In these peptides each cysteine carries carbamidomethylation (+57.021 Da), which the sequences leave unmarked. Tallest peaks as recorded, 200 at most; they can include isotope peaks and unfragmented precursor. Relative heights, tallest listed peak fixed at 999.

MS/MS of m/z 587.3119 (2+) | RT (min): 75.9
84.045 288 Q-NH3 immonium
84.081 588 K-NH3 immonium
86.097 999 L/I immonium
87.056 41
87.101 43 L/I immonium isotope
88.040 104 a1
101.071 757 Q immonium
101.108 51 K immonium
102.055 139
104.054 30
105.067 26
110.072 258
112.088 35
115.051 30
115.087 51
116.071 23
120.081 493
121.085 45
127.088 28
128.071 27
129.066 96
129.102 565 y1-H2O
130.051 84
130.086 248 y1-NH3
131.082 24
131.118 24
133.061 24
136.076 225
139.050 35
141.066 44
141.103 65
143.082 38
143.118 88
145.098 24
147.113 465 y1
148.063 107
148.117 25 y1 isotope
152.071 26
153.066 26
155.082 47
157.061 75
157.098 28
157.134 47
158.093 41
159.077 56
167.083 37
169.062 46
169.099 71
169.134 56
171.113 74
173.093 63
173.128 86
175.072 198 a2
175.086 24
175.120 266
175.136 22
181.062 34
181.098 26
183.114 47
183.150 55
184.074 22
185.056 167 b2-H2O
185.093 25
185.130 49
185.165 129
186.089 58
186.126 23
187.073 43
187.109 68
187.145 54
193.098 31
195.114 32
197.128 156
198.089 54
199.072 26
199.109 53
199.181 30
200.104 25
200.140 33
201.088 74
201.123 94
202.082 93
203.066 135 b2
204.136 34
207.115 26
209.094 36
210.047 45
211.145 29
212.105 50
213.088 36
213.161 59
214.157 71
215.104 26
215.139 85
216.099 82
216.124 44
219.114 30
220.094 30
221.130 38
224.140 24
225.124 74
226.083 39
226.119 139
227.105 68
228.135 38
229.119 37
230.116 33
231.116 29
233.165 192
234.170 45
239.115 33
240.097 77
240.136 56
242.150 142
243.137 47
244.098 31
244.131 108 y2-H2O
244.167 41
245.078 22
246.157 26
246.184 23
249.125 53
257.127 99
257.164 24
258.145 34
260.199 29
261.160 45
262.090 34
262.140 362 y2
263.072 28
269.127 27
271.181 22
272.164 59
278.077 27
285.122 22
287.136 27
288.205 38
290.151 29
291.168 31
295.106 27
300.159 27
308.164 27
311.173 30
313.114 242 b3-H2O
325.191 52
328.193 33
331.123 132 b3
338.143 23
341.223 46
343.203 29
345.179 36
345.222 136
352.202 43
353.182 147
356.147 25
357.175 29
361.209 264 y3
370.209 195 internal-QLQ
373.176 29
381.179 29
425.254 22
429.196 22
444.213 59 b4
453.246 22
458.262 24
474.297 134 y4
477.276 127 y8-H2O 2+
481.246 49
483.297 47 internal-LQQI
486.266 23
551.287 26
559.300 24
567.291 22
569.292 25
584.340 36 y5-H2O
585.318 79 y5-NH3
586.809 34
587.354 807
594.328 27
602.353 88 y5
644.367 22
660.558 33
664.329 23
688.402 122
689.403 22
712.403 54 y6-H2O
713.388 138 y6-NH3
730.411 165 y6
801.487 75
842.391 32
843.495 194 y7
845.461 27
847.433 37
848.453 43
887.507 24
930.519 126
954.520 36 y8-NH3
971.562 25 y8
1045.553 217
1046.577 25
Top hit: DSQLQQIVDK
ID confidence: 99%
Mods: none
Precursor mass error: +4.7 ppm
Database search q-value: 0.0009
Taxon: Caenorhabditis elegans
Neutral mass: 1172.609 Da
Order taken from the database: D1-S2

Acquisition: The study's record names Caenorhabditis elegans and Homo sapiens. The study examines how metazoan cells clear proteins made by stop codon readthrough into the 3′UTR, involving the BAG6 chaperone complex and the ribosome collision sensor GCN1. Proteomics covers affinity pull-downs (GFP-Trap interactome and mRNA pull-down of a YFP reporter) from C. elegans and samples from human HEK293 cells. enzyme=trypsin. MS/MS on Q Exactive HF, fragmentation by HCD.